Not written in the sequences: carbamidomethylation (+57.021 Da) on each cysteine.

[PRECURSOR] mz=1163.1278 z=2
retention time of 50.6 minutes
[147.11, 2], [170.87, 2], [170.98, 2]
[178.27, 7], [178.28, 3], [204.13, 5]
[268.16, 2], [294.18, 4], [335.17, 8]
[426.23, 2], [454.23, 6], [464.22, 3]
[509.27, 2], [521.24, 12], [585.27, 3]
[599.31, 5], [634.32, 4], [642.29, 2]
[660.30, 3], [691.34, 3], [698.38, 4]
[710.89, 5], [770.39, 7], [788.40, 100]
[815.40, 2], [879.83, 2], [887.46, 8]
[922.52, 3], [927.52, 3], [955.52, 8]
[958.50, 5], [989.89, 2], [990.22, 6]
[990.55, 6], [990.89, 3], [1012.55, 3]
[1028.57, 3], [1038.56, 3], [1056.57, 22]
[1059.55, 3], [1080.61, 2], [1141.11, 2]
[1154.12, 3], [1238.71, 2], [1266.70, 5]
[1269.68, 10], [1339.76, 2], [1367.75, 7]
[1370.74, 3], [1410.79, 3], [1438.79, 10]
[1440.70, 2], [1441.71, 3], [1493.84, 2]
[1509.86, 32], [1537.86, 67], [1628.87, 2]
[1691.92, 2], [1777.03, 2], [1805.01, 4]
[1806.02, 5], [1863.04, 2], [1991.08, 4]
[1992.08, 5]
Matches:
#1 (ac)-ATRVEVGSITPLTAVPGLGEMGK - 0.99
Calculated mass: 2324.2410 Da; Intensity explained: 86%; Cleavages seen: 15 of 22; Protein match: Uncharacterized protein KIAA1671 (KIAA1671, Q9BY89); Protein's organism: Homo sapiens; Measured neutral mass: 2324.241 Da; Order taken from the database: A1-E5, G7-I9, P11-L12
Peaks accounted for:
147.11,y(1)
204.13,y(2)
268.16,AVP internal
335.17,y(3)
454.23,PGLGE internal
464.22,y(4)
521.24,y(5)
585.27,PGLGEM internal
599.31,b(5)
634.32,y(6)
691.34,y(7)
698.38,b(6)
710.89,b(14)-H2O++
770.39,y(8)-H2O
788.40,y(8)
887.46,y(9)
922.52,b(19)-H2O++
927.52,a(9)
955.52,b(9)
958.50,y(10)
1028.57,a(10)
1038.56,b(10)-H2O
1056.57,b(10)
1059.55,y(11)
1154.12,prec-H2O++
1238.71,a(12)
1266.70,b(12)
1269.68,y(13)
1339.76,a(13)
1367.75,b(13)
1370.74,y(14)
1410.79,a(14)
1438.79,b(14)
1509.86,a(15)
1537.86,b(15)
1691.92,b(17)
1777.03,a(18)
1805.01,b(18)
1806.02,b(18) iso1
1991.08,b(20)
1992.08,b(20) iso1

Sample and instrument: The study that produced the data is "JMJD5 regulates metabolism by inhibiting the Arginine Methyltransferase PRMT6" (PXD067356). The study covers Homo sapiens and Mus musculus. Conditions of this sample: genotype: JMJD5 catalytically dead mutant. Proteolytic enzyme: trypsin. Fragment spectra were generated by HCD and measured on Orbitrap Fusion Lumos.